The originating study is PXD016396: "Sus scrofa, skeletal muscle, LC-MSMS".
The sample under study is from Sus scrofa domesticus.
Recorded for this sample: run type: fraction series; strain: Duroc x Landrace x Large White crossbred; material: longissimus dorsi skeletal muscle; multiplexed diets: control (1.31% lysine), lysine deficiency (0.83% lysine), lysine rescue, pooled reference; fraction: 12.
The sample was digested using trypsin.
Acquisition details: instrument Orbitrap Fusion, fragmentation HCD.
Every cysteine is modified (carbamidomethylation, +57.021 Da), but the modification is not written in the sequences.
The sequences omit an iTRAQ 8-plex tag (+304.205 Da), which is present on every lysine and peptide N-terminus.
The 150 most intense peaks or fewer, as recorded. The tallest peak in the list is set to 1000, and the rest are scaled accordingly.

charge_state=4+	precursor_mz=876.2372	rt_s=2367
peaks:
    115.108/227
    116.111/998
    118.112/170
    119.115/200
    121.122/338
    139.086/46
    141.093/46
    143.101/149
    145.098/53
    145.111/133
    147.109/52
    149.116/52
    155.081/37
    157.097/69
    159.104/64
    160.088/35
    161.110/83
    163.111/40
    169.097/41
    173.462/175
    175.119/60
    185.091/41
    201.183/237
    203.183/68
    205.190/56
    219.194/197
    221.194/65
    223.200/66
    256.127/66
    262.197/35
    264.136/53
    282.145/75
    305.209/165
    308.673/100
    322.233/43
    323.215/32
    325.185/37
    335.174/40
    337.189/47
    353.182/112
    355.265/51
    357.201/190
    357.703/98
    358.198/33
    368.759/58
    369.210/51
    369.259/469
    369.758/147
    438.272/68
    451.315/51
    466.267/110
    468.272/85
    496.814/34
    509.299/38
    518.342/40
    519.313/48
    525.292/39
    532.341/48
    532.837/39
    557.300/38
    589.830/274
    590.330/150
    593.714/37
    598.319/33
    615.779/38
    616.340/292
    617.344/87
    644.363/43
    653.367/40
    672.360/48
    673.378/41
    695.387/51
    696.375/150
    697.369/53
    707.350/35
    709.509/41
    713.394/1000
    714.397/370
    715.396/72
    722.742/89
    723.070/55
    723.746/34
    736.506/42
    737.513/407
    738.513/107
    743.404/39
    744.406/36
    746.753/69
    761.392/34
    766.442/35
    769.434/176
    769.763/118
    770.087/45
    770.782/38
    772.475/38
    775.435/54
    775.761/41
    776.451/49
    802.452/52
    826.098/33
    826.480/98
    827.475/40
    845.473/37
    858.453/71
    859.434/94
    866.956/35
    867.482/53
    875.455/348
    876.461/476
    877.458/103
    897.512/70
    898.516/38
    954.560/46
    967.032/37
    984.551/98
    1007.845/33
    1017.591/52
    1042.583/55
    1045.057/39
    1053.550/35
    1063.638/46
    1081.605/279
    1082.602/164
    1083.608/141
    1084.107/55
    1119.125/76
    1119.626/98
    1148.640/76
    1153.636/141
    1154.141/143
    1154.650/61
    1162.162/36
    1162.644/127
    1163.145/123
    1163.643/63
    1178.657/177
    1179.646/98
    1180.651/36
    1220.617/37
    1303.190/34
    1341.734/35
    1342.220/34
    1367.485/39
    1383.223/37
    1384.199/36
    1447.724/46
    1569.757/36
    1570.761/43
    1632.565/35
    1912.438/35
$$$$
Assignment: KPGTAPAKDEEEASPPSALPPGLSSR
Confidence in the match: firm, 99%
Other candidates: none
Matched intensity: 59%
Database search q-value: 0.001
Order taken from the database: P2-T4, P6-E10, P21-S25
Marked peaks: y7 (713.394), reporter ion (116.111), b1²⁺ (369.259), b1 (737.513), y7 isotope (714.397), reporter ion (121.122), y6 (616.340), y11 (1081.605), y12²⁺ (589.830), reporter ion (115.108), reporter ion (119.115), y7²⁺ (357.201), y12 (1178.657), reporter ion (118.112), y11 isotope (1082.602), y12²⁺ isotope (590.330), y7-NH3 (696.375), b1²⁺ isotope (369.758), b14-H2O²⁺ isotope (1154.141), b14-H2O²⁺ (1153.636), y11 2nd isotope (1083.608), b14²⁺ (1162.644), b14²⁺ isotope (1163.145), int(ASPP) (353.182), int(PPSAL) (466.267), b1 isotope (738.513), y6²⁺ (308.673), y10 (984.551), b13²⁺ isotope (1119.626), y7²⁺ isotope (357.703), y8 (826.480), b12³⁺ (722.742), y6 isotope (617.344), b13²⁺ (1119.125), int(SPP) (282.145), y7 2nd isotope (715.396), y9 (897.512), int(SP-CO) (157.097), b14²⁺ 2nd isotope (1163.643), b14-H2O²⁺ 2nd isotope (1154.650), y1 (175.119), b12³⁺ isotope (723.070), b14³⁺ (775.435), int(SPP-H2O) (264.136), y7-H2O (695.387), b5²⁺ (532.341), b10²⁺ (954.560), int(AP) (169.097), a1 (709.509), int(SP) (185.091), y9 isotope (898.516), int(PAKDE) (845.473), y25²⁺ (1383.223), int(PG) (155.081), b4²⁺ (496.814)